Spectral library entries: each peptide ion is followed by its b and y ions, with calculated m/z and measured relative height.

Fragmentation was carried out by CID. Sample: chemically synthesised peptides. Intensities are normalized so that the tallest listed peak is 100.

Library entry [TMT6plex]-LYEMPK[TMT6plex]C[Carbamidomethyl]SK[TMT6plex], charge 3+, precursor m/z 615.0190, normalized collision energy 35
• 343.2543 | 23 "b1"
• 376.2757 | 8 "y1"
• 463.3078 | 8 "y2"
• 490.8018 | 5 "y4^2+"
• 506.3176 | 15 "b2"
• 539.3282 | 85 "y5^2+"
• 604.8484 | 57 "y6^2+"
• 623.3384 | 11 "y3"
• 635.3602 | 44 "b3"
• 669.3697 | 26 "y7^2+"
• 690.8746 | 8 "b7^2+"
• 734.3906 | 10 "b8^2+"
• 750.9014 | 100 "y8^2+"
• 766.4007 | 33 "b4"
• 980.5963 | 2 "y4"
• 1077.6490 | 10 "y5"

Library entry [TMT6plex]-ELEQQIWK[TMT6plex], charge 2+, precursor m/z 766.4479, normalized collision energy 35
• 359.2128 | 35 "b1"
• 376.2757 | 41 "y1"
• 472.2969 | 25 "b2"
• 562.3550 | 100 "y2"
• 601.3395 | 62 "b3"
• 675.4391 | 37 "y3"
• 729.3980 | 33 "b4"
• 803.4977 | 27 "y4"
• 857.4566 | 73 "b5"
• 931.5563 | 37 "y5"
• 970.5406 | 66 "b6"
• 1060.5989 | 28 "y6"
• 1156.6200 | 24 "b7"
• 1173.6830 | 30 "y7"

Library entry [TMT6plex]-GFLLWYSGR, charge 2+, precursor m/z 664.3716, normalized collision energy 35
• 232.1404 | 4 "y2"
• 241.6215 | 1 "y4^2+"
• 287.1917 | 13 "b1"
• 319.1725 | 5 "y3"
• 391.2032 | 6 "y6^2+"
• 434.2601 | 37 "b2"
• 447.7452 | 4 "y7^2+"
• 482.2358 | 18 "y4"
• 547.3442 | 100 "b3"
• 668.3151 | 2 "y5"
• 781.3992 | 41 "y6"
• 846.5075 | 82 "b5"
• 894.4832 | 29 "y7"
• 1009.5709 | 40 "b6"
• 1041.5516 | 15 "y8"
• 1096.6029 | 19 "b7"
• 1153.6244 | 15 "b8"

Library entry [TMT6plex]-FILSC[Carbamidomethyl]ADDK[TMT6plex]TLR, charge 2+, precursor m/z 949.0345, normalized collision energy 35
• 377.2386 | 21 "b1"
• 389.2507 | 1 "y3"
• 488.7849 | 4 "y6^2+"
• 490.3227 | 26 "b2"
• 524.3034 | 1 "y7^2+"
• 603.4067 | 23 "b3"
• 604.3188 | 6 "y8^2+"
• 690.4388 | 9 "b4"
• 704.3768 | 3 "y10^2+"
• 746.5086 | 100 "y4"
• 760.9188 | 7 "y11^2+"
• 805.4366 | 5 "b10^2+"
• 850.4694 | 7 "b5"
• 861.5355 | 83 "y5"
• 921.5065 | 13 "b6"
• 976.5625 | 6 "y6"
• 1036.5334 | 55 "b7"
• 1047.5996 | 4 "y7"
• 1151.5604 | 73 "b8"
• 1207.6302 | 11 "y8"
• 1294.6622 | 27 "y9"
• 1407.7463 | 26 "y10"
• 1508.8184 | 2 "b9"
• 1520.8304 | 9 "y11"
• 1609.8660 | 2 "b10"
• 1722.9501 | 9 "b11"

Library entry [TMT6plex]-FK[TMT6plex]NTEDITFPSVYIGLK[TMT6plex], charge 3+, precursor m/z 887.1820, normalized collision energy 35
• 376.2757 | 24 "y1"
• 377.2386 | 3 "b1"
• 411.7680 | 1 "y5^2+"
• 424.7733 | 1 "b3^2+"
• 461.3022 | 4 "y6^2+"
• 475.2972 | 3 "b4^2+"
• 489.3598 | 10 "y2"
• 504.8182 | 4 "y7^2+"
• 539.8185 | 4 "b5^2+"
• 546.3813 | 48 "y3"
• 553.3445 | 10 "y8^2+"
• 597.3320 | 61 "b6^2+"
• 626.8788 | 13 "y9^2+"
• 653.8740 | 31 "b7^2+"
• 659.4653 | 24 "y4"
• 677.4026 | 4 "y10^2+"
• 704.3978 | 56 "b8^2+"
• 733.9446 | 24 "y11^2+"
• 734.4965 | 7 "b2"
• 777.9321 | 100 "b9^2+"
• 791.4581 | 14 "y12^2+"
• 822.5287 | 44 "y5"
• 826.4584 | 13 "b10^2+"
• 848.5394 | 14 "b3"
• 855.9794 | 17 "y13^2+"
• 869.9744 | 90 "b11^2+"
• 919.5087 | 20 "b12^2+"
• 921.5970 | 7 "y6"
• 963.5247 | 4 "y15^2+"
• 1001.0403 | 51 "b13^2+"
• 1008.6291 | 8 "y7"
• 1057.5824 | 38 "b14^2+"
• 1078.6298 | 1 "b5"
• 1086.0930 | 21 "b15^2+"
• 1105.6819 | 69 "y8"
• 1142.1537 | 7 "y16^2+"
• 1142.6351 | 8 "b16^2+"
• 1193.6566 | 6 "b6"
• 1252.7502 | 37 "y9"
• 1306.7407 | 6 "b7"
• 1353.7980 | 7 "y10"
• 1407.7885 | 6 "b8"
• 1466.8820 | 21 "y11"
• 1554.8568 | 17 "b9"

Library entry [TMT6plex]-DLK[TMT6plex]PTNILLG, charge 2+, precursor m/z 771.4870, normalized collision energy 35
• 345.1971 | 4 "b1"
• 458.2812 | 1 "b2"
• 507.3234 | 2 "b5^2+"
• 542.8500 | 1 "y8^2+"
• 564.3448 | 22 "b6^2+"
• 599.3920 | 1 "y9^2+"
• 620.8869 | 41 "b7^2+"
• 677.4290 | 100 "b8^2+"
• 727.4349 | 2 "y7"
• 733.9709 | 65 "b9^2+"
• 815.5391 | 8 "b3"
• 1084.6927 | 1 "y8"
• 1127.6825 | 1 "b6"
• 1197.7769 | 3 "y9"

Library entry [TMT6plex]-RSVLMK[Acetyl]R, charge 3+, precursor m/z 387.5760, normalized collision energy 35
• 173.1159 | 2 "y2^2+"
• 175.1190 | 30 "y1"
• 193.6393 | 32 "b1^2+"
• 237.1553 | 22 "b2^2+"
• 238.6361 | 4 "y3^2+"
• 286.6895 | 13 "b3^2+"
• 295.1782 | 17 "y4^2+"
• 343.2315 | 24 "b4^2+"
• 345.2245 | 46 "y2"
• 408.7518 | 44 "b5^2+"
• 473.3033 | 33 "b2"
• 476.2650 | 100 "y3"
• 493.8046 | 57 "b6^2+"
• 572.3718 | 16 "b3"
• 589.3490 | 53 "y4"
• 685.4558 | 4 "b4"
• 688.4174 | 16 "y5"
• 775.4495 | 8 "y6"
• 816.4963 | 4 "b5"

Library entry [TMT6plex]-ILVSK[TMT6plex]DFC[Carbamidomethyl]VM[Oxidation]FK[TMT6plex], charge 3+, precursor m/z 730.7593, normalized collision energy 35
• 343.2543 | 25 "b1"
• 557.8654 | 100 "b6^2+"
• 711.4150 | 75 "b8^2+"
• 760.9492 | 50 "b9^2+"
• 924.5118 | 50 "y11^2+"

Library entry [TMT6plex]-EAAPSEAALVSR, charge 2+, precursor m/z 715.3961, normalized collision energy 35
• 262.1510 | 2 "y2"
• 359.2128 | 36 "b1"
• 361.2194 | 3 "y3"
• 430.2499 | 48 "b2"
• 474.3035 | 5 "y4"
• 500.7747 | 3 "y10^2+"
• 501.2870 | 69 "b3"
• 545.3406 | 3 "y5"
• 598.3398 | 3 "b4"
• 616.3777 | 35 "y6"
• 685.3718 | 6 "b5"
• 745.4203 | 3 "y7"
• 814.4144 | 24 "b6"
• 832.4523 | 4 "y8"
• 885.4515 | 9 "b7"
• 929.5051 | 100 "y9"
• 956.4886 | 24 "b8"
• 1000.5422 | 32 "y10"
• 1069.5728 | 17 "b9"
• 1071.5793 | 45 "y11"
• 1168.6411 | 10 "b10"
• 1255.6731 | 8 "b11"